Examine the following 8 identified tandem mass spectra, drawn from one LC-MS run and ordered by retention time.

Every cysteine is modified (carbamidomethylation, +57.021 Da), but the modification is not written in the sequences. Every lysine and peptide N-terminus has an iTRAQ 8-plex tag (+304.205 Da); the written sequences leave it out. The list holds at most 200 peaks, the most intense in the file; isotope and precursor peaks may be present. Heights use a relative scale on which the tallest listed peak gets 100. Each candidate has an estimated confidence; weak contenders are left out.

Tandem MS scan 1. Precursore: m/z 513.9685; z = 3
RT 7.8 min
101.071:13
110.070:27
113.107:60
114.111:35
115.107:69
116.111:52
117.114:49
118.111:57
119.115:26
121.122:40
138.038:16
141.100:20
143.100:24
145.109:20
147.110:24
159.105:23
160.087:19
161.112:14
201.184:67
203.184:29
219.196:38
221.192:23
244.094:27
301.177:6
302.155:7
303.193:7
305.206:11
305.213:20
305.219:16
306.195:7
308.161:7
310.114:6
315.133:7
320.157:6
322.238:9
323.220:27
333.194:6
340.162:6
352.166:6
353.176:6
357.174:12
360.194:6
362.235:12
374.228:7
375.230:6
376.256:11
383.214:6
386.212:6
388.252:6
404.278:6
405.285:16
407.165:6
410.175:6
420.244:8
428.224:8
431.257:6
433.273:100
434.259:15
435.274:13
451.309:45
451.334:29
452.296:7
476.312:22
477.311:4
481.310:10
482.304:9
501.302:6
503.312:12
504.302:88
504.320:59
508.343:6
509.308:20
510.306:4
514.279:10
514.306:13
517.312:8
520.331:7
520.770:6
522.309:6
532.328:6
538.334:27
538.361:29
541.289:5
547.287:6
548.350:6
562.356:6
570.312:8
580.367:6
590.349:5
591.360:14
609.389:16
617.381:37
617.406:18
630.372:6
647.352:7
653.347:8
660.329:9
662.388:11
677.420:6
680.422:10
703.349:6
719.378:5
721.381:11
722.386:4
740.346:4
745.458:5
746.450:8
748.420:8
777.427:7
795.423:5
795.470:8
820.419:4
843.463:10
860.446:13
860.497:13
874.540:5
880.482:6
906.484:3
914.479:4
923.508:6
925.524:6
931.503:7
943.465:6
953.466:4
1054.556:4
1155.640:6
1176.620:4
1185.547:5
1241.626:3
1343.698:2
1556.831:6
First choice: QAIQDAASK, probable
Peak identities:
imm Q: 101.071
reporter ion: 113.107
reporter ion: 114.111
reporter ion: 115.107
reporter ion: 116.111
reporter ion: 117.114
reporter ion: 118.111
reporter ion: 119.115
reporter ion: 121.122
tag ion: 305.213
int. IQD: 357.174
b1: 433.273
y1: 451.309
a2: 476.312
b2: 504.302
y2-H2O: 520.331
y3: 609.389
b3: 617.381
y4: 680.422
b4: 745.458
y5-H2O: 777.427
b5-NH3: 843.463
y6-NH3: 906.484
b6-NH3: 914.479
y6: 923.508
b6: 931.503

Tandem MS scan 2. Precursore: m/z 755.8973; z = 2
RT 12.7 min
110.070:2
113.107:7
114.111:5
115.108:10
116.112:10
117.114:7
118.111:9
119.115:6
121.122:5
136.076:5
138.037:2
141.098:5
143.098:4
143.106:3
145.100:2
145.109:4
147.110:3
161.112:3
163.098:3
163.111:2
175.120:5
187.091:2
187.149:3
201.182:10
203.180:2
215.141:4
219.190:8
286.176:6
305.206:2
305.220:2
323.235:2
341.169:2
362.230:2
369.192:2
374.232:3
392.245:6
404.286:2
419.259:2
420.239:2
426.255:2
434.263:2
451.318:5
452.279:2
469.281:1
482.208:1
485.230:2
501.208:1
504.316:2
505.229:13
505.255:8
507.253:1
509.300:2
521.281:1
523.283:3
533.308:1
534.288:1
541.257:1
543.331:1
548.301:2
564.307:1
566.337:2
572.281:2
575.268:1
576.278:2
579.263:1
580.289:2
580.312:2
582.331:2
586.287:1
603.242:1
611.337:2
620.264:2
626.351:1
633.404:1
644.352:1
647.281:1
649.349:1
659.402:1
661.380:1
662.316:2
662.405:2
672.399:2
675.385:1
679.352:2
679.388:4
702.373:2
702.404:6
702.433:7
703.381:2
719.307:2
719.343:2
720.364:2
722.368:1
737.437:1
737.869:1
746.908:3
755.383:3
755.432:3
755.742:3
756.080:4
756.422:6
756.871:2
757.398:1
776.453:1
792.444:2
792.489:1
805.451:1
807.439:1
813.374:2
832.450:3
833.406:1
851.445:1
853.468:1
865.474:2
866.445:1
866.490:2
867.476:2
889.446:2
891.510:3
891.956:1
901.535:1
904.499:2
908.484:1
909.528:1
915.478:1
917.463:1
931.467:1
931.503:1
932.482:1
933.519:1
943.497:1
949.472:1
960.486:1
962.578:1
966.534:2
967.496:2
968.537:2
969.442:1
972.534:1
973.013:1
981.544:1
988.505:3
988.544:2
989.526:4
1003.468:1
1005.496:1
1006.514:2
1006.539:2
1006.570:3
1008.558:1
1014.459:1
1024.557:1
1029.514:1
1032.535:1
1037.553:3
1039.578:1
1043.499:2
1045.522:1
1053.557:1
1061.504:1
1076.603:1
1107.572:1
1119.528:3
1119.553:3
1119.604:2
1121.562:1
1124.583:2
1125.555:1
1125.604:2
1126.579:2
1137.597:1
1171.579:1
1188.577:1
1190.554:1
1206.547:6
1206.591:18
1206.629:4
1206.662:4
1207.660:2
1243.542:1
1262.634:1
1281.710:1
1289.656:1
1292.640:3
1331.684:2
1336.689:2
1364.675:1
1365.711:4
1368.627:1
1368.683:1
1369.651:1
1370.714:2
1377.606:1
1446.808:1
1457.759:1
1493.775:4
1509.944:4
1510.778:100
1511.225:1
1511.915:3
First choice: SMGVIVDSNER, probable
Peak identities:
reporter ion: 113.107
reporter ion: 114.111
reporter ion: 115.108
reporter ion: 116.112
reporter ion: 117.114
reporter ion: 118.111
reporter ion: 119.115
reporter ion: 121.122
y1: 175.120
b1: 392.245
y4: 505.229
b2: 523.283
b3: 580.312
y5-NH3: 603.242
y5: 620.264
b4-H2O: 661.380
b4: 679.388
y6: 719.343
precursor-H2O++: 746.908
b5: 792.444
b6: 891.510
y8: 931.503
y9: 988.505
b7-H2O: 988.544
b7: 1006.570
y10: 1119.553
b10: 1336.689

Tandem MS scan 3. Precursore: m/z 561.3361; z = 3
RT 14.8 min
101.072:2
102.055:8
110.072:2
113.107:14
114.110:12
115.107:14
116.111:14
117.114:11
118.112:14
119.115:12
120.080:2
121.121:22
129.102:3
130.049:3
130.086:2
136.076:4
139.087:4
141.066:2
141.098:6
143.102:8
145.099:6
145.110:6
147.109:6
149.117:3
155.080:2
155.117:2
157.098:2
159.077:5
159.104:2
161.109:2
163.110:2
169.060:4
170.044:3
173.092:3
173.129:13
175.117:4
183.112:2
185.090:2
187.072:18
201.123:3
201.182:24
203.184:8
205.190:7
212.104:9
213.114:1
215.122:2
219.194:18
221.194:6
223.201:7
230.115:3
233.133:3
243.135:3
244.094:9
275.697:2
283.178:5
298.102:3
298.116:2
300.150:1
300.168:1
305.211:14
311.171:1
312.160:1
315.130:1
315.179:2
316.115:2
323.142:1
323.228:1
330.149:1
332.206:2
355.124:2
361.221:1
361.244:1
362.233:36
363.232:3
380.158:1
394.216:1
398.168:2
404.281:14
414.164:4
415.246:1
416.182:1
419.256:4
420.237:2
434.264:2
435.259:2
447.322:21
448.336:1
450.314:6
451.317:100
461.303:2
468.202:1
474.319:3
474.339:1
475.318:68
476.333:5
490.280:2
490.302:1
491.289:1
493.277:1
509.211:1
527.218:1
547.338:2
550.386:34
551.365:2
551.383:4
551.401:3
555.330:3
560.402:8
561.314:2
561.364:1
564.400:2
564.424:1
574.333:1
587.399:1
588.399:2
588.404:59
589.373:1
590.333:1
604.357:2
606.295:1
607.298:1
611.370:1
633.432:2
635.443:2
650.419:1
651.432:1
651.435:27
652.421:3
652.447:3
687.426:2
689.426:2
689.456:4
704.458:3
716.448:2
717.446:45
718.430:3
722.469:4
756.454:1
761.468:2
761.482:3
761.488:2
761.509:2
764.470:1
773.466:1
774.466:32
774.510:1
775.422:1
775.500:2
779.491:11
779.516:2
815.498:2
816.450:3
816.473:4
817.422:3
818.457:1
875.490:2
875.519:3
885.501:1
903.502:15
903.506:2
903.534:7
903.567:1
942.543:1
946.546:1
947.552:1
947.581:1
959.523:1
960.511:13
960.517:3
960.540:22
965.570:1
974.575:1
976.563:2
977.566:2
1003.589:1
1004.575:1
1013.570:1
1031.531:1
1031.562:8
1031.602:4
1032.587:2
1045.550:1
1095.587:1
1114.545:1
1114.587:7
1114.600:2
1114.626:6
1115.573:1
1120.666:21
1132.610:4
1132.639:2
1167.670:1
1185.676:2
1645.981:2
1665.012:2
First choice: GLLEGEGATVK, confident
Peak identities:
imm E: 102.055
reporter ion: 113.107
reporter ion: 114.110
reporter ion: 115.107
reporter ion: 116.111
reporter ion: 117.114
reporter ion: 118.112
reporter ion: 119.115
reporter ion: 121.121
int. AT-H2O: 155.080
int. EG-CO: 159.077
int. EG-H2O: 169.060
int. AT: 173.092
int. TV-CO: 173.129
int. TV-H2O: 183.112
int. EG: 187.072
int. TV: 201.123
int. GAT-H2O: 212.104
int. GAT: 230.115
int. LE: 243.135
int. GEG: 244.094
y2++: 275.697
int. EGE-H2O: 298.102
tag ion: 305.211
int. GEGA: 315.130
int. EGE: 316.115
b1: 362.233
a2: 447.322
y1: 451.317
b2: 475.318
y2: 550.386
precursor-H2O+++: 555.330
b3: 588.404
y3-H2O: 633.432
y3: 651.435
y4-H2O: 704.458
b4: 717.446
y4: 722.469
b5-H2O: 756.454
y5-H2O: 761.482
b5: 774.466
y5: 779.491
b6-H2O: 885.501
b6: 903.506
b7: 960.540
b8: 1031.562
b9-H2O: 1114.600
b9: 1132.610

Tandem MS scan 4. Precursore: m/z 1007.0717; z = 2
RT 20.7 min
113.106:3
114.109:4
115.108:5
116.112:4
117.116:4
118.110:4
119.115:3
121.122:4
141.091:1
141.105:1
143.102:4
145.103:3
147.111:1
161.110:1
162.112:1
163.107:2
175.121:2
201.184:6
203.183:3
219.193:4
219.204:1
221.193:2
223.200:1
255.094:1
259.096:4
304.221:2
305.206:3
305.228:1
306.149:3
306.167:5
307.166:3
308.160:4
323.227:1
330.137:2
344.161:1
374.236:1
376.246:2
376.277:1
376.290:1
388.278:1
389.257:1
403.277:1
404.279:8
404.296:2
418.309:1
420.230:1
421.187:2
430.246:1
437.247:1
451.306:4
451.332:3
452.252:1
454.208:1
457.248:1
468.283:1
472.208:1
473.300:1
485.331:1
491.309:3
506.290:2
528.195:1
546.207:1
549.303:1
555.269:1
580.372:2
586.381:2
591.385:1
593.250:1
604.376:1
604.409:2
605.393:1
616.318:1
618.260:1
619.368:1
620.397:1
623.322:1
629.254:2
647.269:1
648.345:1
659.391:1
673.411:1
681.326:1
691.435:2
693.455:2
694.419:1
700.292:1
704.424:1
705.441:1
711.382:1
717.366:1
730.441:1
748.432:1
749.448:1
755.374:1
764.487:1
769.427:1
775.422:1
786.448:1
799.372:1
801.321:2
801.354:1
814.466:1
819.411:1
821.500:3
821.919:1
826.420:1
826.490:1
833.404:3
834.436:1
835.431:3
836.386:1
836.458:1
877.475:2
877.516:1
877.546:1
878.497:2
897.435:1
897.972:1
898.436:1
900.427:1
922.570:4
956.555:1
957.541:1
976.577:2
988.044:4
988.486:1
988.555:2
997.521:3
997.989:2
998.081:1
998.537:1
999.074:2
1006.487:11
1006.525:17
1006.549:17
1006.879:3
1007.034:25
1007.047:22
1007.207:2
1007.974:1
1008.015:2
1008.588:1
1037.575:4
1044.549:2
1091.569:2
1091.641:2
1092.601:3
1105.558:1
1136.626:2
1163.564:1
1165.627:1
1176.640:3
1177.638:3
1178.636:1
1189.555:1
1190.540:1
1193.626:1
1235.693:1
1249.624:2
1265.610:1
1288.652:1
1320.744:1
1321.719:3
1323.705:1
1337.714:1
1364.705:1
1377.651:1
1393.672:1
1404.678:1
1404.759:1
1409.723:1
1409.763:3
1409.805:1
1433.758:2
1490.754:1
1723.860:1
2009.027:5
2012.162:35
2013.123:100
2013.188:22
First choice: VSLSGEVDTGAIEK, probable
Peak identities:
reporter ion: 113.106
reporter ion: 114.109
reporter ion: 115.108
reporter ion: 116.112
reporter ion: 117.116
reporter ion: 118.110
reporter ion: 119.115
reporter ion: 121.122
a1: 376.290
b1: 404.279
b2-H2O: 473.300
b2: 491.309
b3-H2O: 586.381
b3: 604.409
b4-H2O: 673.411
b4: 691.435
y3: 693.455
b5-H2O: 730.441
y4: 764.487
y5: 821.500
b6: 877.475
b7: 976.577
precursor-H2O++: 998.081
precursor-NH3++: 998.537
y7: 1037.575
b8: 1091.569
y8: 1136.626
y11: 1409.763
b12: 1433.758
precursor: 2013.123

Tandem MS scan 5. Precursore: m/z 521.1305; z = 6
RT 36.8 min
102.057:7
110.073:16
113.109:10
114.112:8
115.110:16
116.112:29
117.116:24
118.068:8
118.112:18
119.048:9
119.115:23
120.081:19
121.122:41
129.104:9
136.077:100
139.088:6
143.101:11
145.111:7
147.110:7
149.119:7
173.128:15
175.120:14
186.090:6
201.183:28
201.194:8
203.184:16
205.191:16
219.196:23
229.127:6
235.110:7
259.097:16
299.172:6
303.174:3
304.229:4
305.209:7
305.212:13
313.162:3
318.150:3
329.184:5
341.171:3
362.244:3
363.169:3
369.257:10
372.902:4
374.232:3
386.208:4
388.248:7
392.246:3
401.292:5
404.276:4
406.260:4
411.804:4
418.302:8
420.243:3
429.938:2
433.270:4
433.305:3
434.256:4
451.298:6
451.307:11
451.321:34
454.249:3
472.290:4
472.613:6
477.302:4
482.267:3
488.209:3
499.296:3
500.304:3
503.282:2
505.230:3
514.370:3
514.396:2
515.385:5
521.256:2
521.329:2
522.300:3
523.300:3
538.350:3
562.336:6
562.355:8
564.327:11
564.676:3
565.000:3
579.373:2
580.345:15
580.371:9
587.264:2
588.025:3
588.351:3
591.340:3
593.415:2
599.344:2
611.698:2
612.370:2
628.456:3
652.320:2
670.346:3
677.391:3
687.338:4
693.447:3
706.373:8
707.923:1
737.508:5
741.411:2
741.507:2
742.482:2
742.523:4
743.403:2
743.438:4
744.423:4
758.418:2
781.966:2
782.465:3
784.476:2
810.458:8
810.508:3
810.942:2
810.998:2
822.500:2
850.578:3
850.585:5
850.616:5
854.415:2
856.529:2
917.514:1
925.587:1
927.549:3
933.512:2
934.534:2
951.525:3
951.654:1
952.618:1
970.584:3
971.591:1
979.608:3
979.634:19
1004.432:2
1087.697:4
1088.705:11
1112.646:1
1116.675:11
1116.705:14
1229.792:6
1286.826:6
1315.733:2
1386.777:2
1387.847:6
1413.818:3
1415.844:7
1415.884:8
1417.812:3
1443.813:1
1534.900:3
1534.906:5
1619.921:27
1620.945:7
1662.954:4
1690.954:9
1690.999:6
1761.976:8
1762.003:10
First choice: KLEHLGEFGAAAAGAYALYEK, confident
Peak identities:
imm H: 110.073
reporter ion: 113.109
reporter ion: 114.112
reporter ion: 115.110
reporter ion: 116.112
reporter ion: 117.116
reporter ion: 118.112
reporter ion: 119.115
reporter ion: 121.122
imm Y: 136.077
tag ion: 305.212
b1++: 369.257
b4+++: 372.902
y4-NH3++: 420.243
y1-H2O: 433.305
y1: 451.321
b7+++: 472.613
y2-H2O: 562.355
b10+++: 564.327
y2: 580.371
b1: 737.508
y12-NH3++: 743.403
y3: 743.438
b8++: 781.966
b8++ M+1: 782.465
b9++: 810.458
b2: 850.585
y5: 927.549
a3: 951.654
b3: 979.634
a4: 1088.705
b4: 1116.705
b5: 1229.792
b6: 1286.826
a7: 1387.847
b7: 1415.844
b9: 1619.921
b10: 1690.954
b11: 1762.003

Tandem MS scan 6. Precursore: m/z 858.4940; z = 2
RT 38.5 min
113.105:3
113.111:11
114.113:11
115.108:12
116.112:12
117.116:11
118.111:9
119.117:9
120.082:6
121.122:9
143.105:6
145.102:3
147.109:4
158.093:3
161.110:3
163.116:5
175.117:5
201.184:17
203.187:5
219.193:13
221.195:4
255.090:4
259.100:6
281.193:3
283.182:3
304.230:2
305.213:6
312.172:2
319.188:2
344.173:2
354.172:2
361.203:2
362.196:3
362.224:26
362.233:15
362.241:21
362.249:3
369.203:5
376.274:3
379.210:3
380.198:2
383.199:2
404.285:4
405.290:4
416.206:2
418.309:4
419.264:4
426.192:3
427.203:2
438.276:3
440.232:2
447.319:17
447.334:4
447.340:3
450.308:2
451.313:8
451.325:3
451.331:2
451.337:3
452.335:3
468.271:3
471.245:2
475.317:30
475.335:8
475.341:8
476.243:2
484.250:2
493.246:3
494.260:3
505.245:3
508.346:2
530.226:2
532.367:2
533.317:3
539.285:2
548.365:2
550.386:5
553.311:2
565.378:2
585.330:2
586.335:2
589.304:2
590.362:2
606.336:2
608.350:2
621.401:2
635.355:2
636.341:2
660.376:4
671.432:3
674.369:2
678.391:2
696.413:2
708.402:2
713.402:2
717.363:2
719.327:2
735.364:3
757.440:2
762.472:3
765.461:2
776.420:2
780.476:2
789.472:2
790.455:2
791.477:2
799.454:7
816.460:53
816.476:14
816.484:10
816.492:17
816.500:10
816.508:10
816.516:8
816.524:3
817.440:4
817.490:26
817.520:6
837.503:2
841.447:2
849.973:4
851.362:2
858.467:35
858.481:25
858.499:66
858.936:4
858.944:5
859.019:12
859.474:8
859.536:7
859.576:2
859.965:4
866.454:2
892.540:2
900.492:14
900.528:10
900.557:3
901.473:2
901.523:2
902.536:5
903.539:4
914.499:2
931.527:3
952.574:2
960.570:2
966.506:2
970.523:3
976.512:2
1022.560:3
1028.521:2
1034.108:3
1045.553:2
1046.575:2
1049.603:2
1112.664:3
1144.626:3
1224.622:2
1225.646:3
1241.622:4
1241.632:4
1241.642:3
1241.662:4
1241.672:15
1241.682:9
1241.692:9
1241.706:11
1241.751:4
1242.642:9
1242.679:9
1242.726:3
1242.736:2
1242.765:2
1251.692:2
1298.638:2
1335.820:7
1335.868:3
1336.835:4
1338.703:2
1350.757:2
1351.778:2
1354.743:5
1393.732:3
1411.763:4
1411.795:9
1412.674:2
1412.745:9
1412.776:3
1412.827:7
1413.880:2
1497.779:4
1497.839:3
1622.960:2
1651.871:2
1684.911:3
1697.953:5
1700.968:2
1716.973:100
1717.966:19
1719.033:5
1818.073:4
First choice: GLPVNDPLLNFGR, confident
Peak identities:
reporter ion: 113.105
reporter ion: 113.111
reporter ion: 114.113
reporter ion: 115.108
reporter ion: 116.112
reporter ion: 117.116
reporter ion: 118.111
reporter ion: 119.117
reporter ion: 121.122
y1-NH3: 158.093
y1: 175.117
tag ion: 305.213
b1: 362.233
y3: 379.210
a2: 447.319
b2: 475.317
y4: 493.246
y5-NH3: 589.304
y5: 606.336
b4: 671.432
y7-NH3: 799.454
y7: 816.476
precursor-NH3++: 849.973
b6: 900.492
y9-NH3: 1028.521
y9: 1045.553
y10: 1144.626
y11-NH3: 1224.622
y11: 1241.662
y12: 1354.743

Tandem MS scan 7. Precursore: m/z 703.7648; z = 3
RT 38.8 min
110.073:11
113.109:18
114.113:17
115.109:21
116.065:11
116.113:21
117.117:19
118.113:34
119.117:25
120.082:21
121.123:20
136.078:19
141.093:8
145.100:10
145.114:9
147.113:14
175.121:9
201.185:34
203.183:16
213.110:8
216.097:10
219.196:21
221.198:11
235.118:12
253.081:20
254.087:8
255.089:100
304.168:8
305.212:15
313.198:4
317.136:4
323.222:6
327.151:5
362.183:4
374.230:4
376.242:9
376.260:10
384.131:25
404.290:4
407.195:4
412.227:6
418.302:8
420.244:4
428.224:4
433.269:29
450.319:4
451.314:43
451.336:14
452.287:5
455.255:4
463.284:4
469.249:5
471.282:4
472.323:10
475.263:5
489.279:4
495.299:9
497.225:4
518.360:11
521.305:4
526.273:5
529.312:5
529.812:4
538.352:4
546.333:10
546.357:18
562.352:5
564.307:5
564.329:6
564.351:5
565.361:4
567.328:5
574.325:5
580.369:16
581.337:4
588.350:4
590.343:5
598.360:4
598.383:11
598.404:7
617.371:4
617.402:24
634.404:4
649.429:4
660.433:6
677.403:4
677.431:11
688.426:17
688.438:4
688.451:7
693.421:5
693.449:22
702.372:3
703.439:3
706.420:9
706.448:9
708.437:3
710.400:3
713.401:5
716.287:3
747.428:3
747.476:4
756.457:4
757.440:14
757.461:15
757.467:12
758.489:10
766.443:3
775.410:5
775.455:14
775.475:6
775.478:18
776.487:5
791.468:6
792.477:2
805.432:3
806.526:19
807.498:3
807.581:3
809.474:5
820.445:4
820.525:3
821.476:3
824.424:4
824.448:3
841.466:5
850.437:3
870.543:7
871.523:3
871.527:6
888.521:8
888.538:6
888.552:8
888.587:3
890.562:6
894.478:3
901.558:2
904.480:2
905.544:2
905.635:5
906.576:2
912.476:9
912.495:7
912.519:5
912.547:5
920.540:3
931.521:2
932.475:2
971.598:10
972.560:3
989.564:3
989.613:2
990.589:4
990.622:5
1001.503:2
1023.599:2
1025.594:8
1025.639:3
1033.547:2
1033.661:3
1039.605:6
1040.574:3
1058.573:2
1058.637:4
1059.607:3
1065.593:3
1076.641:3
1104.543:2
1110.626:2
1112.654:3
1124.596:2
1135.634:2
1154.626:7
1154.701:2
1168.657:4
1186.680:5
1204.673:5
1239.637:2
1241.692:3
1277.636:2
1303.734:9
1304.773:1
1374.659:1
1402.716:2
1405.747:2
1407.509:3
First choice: AGIAASLTSQVLIEK, confident
Peak identities:
reporter ion: 113.109
reporter ion: 114.113
reporter ion: 115.109
reporter ion: 116.113
reporter ion: 117.117
reporter ion: 118.113
reporter ion: 119.117
reporter ion: 121.123
tag ion: 305.212
b1: 376.242
b2: 433.269
y1: 451.314
a3: 518.360
b3: 546.357
y2-H2O: 562.352
y2: 580.369
b4: 617.402
a5: 660.433
b5: 688.426
y3: 693.449
b6-H2O: 757.461
b6: 775.455
y4: 806.526
b7-H2O: 870.543
b7: 888.552
b8-H2O: 971.598
y6: 1033.661
b9: 1076.641
b10-H2O: 1186.680
b10: 1204.673
b11: 1303.734

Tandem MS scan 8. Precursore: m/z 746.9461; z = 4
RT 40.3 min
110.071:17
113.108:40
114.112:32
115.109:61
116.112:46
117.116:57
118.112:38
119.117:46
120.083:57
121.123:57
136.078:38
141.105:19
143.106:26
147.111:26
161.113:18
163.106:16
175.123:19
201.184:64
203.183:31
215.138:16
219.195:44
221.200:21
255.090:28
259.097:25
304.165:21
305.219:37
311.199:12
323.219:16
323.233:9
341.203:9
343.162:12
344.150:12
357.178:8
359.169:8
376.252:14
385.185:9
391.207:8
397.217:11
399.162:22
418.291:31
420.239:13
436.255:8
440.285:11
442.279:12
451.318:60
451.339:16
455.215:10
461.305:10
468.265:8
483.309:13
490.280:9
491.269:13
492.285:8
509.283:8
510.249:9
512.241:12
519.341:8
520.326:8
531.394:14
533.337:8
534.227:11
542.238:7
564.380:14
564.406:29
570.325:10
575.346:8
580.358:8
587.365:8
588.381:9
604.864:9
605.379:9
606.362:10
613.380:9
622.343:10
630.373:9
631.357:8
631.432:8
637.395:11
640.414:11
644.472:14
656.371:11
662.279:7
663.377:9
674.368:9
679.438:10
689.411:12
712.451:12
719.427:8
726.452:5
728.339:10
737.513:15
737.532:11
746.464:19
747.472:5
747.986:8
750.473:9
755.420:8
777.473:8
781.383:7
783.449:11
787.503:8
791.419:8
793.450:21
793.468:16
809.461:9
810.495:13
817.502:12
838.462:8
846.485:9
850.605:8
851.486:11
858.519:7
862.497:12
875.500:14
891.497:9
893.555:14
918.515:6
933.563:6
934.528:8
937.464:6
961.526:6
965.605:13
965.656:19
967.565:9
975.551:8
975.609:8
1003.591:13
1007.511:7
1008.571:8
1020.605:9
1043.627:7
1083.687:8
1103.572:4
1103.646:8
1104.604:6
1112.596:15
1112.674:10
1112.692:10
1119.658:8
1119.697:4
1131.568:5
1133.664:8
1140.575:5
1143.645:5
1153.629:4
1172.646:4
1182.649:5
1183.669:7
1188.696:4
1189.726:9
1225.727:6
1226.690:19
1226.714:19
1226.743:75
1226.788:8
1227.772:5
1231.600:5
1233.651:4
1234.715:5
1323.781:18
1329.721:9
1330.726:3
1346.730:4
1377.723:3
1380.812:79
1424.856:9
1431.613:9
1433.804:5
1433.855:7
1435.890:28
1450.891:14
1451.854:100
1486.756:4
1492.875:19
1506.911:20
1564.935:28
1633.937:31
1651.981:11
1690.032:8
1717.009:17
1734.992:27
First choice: KLDFNPGAISTIVQVNDLK, confident
Peak identities:
reporter ion: 113.108
reporter ion: 114.112
reporter ion: 115.109
reporter ion: 116.112
reporter ion: 117.116
reporter ion: 118.112
reporter ion: 119.117
int. NDL: 343.162
int. FNP: 359.169
int. IVQV: 440.285
y1: 451.318
b3++: 483.309
y2: 564.406
b5-H2O++: 604.864
y3: 679.438
b1: 737.513
y4: 793.468
b2: 850.605
y5-NH3: 875.500
b12++: 933.563
b3: 965.605
y6-NH3: 1003.591
y6: 1020.605
b4: 1112.692
y7: 1119.658
b5: 1226.743
b6: 1323.781
b7: 1380.812
b8-H2O: 1433.855
b8: 1451.854
precursor++: 1492.875
b9: 1564.935
b10-H2O: 1633.937
b10: 1651.981
b11-H2O: 1734.992

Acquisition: The material is from Arachis hypogaea. The sample: run type: fraction series; material: shell; extract: high-pH reversed-phase peptide fraction; itraq channels: mixed treatment conditions. Proteolysis was carried out with trypsin. Acquisition was done on TripleTOF 5600.